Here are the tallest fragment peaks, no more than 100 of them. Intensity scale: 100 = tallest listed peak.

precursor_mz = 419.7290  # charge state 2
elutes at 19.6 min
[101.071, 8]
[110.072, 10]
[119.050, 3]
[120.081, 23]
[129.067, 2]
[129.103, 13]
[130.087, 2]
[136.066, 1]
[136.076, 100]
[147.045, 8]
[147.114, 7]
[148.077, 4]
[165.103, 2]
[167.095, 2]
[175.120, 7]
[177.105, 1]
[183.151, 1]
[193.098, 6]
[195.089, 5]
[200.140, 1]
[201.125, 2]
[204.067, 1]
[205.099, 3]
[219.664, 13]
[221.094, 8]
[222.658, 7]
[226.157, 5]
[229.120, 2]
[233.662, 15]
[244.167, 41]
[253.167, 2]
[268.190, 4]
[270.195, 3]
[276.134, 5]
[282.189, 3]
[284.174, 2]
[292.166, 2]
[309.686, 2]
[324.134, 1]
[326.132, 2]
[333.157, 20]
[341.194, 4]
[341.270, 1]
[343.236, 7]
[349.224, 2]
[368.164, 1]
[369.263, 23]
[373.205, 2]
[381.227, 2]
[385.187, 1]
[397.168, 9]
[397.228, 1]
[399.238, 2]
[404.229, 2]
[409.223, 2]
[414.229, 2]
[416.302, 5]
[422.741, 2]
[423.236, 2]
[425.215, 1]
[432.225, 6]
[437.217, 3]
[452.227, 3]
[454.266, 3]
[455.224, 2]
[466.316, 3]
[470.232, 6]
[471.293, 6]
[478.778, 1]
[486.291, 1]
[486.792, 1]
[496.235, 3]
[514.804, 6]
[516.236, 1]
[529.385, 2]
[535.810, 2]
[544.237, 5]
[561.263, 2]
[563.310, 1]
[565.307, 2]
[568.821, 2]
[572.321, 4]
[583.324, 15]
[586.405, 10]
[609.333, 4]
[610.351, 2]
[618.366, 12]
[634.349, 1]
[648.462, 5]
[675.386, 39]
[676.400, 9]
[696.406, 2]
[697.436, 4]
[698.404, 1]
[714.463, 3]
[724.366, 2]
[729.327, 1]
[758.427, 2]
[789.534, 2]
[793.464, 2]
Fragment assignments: 101.07: immonium Q, 120.08: immonium F, 129.10: y1-H2O, 130.09: y1-NH3, 136.08: immonium Y, 147.11: y1, 177.11: int GF-CO, 193.10: a2, 205.10: int GF, 221.09: b2, 226.16: y2-H2O, 244.17: y2, 276.13: int FQ, 309.69: y5²⁺, 333.16: int GFQ, 343.24: y3, 368.16: b3, 432.23: int GFQV, 454.27: y4-NH3, 471.29: y4, 618.37: y5, 675.39: y6
Assignment: YGFQVPK
Est. probability: 0.99
Lower-ranked matches: none in contention
Mods: none | Error: +5.9 ppm | Bonds covered: 6 of 6 | Taxon: Acididesulfobacillus acetoxydans | Residues the ladder does not order: none
Probable co-eluting peptide: HGMAFQGLLKR (3+, m/z 419.90): 175.12: y1, 195.09: b2, 326.13: b3, 397.17: b4, 416.30: y3, 529.39: y4, 544.24: b5, 586.41: y5, 714.46: y6

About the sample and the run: The material is from Acididesulfobacillus acetoxydans. Conditions of this sample: strain: DSM 29876; material: cells; medium: anoxic basal medium with glycerol and yeast extract; time: mid-exponential phase; treatment: nitrate as electron acceptor (20 mM nitrate). The protease used was trypsin. Acquired on Orbitrap Exploris 480 with HCD.